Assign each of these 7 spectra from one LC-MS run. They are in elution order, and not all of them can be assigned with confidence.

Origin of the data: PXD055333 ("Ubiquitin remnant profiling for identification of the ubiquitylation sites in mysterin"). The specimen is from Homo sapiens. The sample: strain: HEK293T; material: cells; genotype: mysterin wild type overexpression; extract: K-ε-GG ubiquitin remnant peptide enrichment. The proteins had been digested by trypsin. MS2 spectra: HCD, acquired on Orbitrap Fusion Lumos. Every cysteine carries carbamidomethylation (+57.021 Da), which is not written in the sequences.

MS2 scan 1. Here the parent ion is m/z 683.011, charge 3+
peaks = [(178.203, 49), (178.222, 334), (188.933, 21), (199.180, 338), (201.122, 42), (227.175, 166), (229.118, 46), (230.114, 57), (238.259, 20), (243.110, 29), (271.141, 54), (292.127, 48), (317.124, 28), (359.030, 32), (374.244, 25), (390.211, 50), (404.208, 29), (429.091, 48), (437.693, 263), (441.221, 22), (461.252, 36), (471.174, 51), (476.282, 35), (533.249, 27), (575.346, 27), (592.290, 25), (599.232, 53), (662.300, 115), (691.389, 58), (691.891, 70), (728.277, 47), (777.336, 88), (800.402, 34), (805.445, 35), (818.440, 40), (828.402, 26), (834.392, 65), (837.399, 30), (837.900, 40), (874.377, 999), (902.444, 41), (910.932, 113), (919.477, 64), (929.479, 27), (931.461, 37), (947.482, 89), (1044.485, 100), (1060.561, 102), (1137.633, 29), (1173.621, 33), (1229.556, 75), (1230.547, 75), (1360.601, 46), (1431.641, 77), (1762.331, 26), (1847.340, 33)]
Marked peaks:
199.18: a2
227.18: b2
243.11: internal GQG
374.24: b3
390.21: internal FK(gg)
404.21: y3
437.69: y7++
461.25: internal FK(gg)A
471.17: internal PDEE
533.25: y4
592.29: internal FK(gg)AM
599.23: internal PDEEQ
662.30: y5
728.28: internal PDEEQE
777.34: y6
837.40: y14++
837.90: y14++ 13C
874.38: y7
910.93: y15++
1044.49: y9
1060.56: b9
1229.56: y11
1360.60: y12
1431.64: y13
Peptide call: IIFK(gg)AMGQGLPDEEQEK (confidence 0.99)

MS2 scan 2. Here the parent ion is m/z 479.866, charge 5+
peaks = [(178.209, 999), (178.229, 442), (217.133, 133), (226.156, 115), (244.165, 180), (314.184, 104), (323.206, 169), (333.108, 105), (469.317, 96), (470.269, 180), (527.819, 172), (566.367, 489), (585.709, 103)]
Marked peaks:
226.16: y2-H2O
244.17: y2
323.21: internal PPK
469.32: y4
470.27: y8++
566.37: y5
Peptide call: K(gg)VEDAKIAILTCPFEPPKPK (confidence 0.40); alternatively KVEDAK(gg)IAILTCPFEPPKPK (confidence 0.20); alternatively anything else (confidence 0.40)

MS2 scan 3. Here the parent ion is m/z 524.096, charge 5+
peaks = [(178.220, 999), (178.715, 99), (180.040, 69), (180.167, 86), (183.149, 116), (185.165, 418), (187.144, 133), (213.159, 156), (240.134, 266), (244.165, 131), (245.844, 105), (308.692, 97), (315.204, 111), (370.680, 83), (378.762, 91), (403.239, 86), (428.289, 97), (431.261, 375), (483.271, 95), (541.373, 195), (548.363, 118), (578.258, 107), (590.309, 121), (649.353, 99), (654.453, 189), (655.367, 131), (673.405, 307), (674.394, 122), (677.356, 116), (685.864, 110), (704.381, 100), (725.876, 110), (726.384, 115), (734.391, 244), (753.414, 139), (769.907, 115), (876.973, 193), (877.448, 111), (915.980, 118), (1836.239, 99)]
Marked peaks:
185.17: a2
213.16: b2
431.26: y4
673.41: y5
677.36: y11-NH3++
685.86: y11++
725.88: y12-NH3++
726.38: y12-NH3++ 13C
734.39: y12++
769.91: y13++
876.97: y15++
915.98: b17++
Peptide call: LVEKPSPLTLAPHDFANIK(gg)ANVK (confidence 0.85); alternatively anything else (confidence 0.15)

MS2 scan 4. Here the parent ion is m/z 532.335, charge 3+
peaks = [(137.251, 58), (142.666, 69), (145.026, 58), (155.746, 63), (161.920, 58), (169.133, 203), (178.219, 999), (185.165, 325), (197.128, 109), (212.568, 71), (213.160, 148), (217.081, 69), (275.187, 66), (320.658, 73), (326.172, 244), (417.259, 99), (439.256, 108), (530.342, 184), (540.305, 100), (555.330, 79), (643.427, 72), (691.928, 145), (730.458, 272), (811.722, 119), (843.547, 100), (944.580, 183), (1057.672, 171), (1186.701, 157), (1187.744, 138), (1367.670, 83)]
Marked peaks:
169.13: internal VP-CO
185.17: a2
197.13: internal VP
213.16: b2
326.17: internal PVE
417.26: y2
439.26: internal PVEI
530.34: y3
540.31: internal PVEIT
643.43: y4
691.93: y11++
730.46: y5
843.55: y6
944.58: y7
1057.67: y8
1186.70: y9
Peptide call: IVPVEITISLLK(gg)R (confidence 0.99)

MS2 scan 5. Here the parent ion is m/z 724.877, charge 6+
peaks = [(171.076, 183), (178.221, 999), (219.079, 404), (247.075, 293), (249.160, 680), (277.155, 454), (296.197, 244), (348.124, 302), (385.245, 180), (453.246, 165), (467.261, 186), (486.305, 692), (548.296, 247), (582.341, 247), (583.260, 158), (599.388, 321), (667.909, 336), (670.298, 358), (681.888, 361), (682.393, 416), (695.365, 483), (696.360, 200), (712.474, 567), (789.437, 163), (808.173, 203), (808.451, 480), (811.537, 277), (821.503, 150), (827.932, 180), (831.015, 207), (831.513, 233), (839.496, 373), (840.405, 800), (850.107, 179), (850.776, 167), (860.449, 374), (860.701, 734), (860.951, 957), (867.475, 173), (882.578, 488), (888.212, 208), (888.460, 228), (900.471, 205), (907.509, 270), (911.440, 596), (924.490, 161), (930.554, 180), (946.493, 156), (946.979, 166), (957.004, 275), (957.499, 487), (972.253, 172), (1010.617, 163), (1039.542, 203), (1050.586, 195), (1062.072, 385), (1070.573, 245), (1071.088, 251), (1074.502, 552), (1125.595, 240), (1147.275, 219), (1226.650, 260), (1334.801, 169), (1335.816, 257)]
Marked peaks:
249.16: a2
277.16: b2
583.26: y4
670.30: y5
840.41: y7
911.44: y8
1074.50: y9
1125.60: y18++
Peptide call: YLIATSEQPIAALHRDEWLRPEDLPIK(gg)YAGLSTCFR (confidence 0.60); alternatively anything else (confidence 0.40)

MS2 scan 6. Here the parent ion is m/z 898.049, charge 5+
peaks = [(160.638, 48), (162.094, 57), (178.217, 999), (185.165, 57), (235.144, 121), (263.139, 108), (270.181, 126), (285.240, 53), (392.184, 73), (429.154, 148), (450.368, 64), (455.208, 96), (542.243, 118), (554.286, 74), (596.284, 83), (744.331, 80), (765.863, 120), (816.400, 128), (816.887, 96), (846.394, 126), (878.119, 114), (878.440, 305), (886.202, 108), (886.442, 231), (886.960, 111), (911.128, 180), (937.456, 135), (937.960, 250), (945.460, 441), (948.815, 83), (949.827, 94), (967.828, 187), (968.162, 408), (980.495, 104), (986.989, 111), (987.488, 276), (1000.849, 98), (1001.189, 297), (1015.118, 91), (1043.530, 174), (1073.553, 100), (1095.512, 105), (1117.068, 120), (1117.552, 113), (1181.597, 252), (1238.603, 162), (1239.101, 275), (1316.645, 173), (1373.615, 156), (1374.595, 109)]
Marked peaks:
235.14: a2
263.14: b2
270.18: internal IVG
392.18: b3
429.15: internal PCGN
542.24: internal PCGNI
554.29: internal PIEDV
765.86: y13++
846.39: b7
878.12: y22+++
911.13: y23+++
937.46: y15++
937.96: y15++ 13C
945.46: b8
948.82: y24+++
967.83: y25+++
968.16: y25+++ 13C
986.99: y16++
1000.85: y26+++
1001.19: y26+++ 13C
1043.53: y17++
1117.07: y18++
1238.60: y20++
1239.10: y20++ 13C
1316.65: y22++
1373.62: b12
Peptide call: YVEPIEDVPCGNIVGLVGVDQFLVK(gg)TGTITTFEHAHNM(ox)R (confidence 0.90)

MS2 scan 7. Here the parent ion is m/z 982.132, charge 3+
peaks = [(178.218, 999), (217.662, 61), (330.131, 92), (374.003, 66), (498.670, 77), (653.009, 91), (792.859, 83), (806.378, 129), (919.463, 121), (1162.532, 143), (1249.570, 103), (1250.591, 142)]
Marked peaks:
330.13: b3
806.38: y6
919.46: y7
1162.53: y10
1249.57: y11
Peptide call: DVDLEFLAK(gg)MTNGFSGADLTEICQR (confidence 0.60); alternatively anything else (confidence 0.40)